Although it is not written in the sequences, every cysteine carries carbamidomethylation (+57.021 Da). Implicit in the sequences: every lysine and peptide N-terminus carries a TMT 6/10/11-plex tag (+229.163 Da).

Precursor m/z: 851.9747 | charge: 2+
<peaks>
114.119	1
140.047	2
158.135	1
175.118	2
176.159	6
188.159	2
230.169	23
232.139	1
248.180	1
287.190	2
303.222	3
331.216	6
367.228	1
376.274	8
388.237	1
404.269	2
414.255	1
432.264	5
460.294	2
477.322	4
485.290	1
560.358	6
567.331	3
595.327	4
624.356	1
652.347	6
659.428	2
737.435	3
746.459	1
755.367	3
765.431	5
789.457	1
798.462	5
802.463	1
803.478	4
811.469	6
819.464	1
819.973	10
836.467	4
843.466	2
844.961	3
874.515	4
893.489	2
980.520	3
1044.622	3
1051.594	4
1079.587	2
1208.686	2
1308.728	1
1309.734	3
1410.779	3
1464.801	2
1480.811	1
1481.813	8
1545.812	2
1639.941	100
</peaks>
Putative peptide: TTYGLAGSVM(ox)TK
Assignment confidence: 99%
Monoisotopic mass: 1701.9377 Da | Bond coverage: 11 of 11 | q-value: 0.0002 | From protein: Aldehyde dehydrogenase domain-containing protein (NEMVEDRAFT_v1g179476, A7RLS5) | Species: Nematostella vectensis | Precursor neutral mass: 1701.935 Da
Interpreted peaks:
y1 376.274
y2 477.322
y3 624.356
y8 1051.594
b1 331.216
b2 432.264
b3 595.327
b4 652.347
b5 765.431
b6 836.467
b7 893.489
b8 980.520
b9 1079.587
y2-NH3 460.294
y3-CH4SO 560.358
y4-CH4SO 659.428
y5-CH4SO 746.459
y6-CH4SO 803.478
y7-CH4SO 874.515
y9-CH4SO 1044.622
y11-CH4SO 1308.728
b2-H2O 414.255
a1 303.222
a2 404.269
a3 567.331
a5 737.435
precursor-CH4SO(2+) 819.973
precursor-NH3(2+) 843.466
intact tag 230.169

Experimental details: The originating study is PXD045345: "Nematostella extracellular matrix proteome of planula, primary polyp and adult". Source organism: Nematostella vectensis. Sample details: material: decellularized mesoglea (extracellular matrix). The protein sample was treated with trypsin for digestion. Instrument | Q Exactive.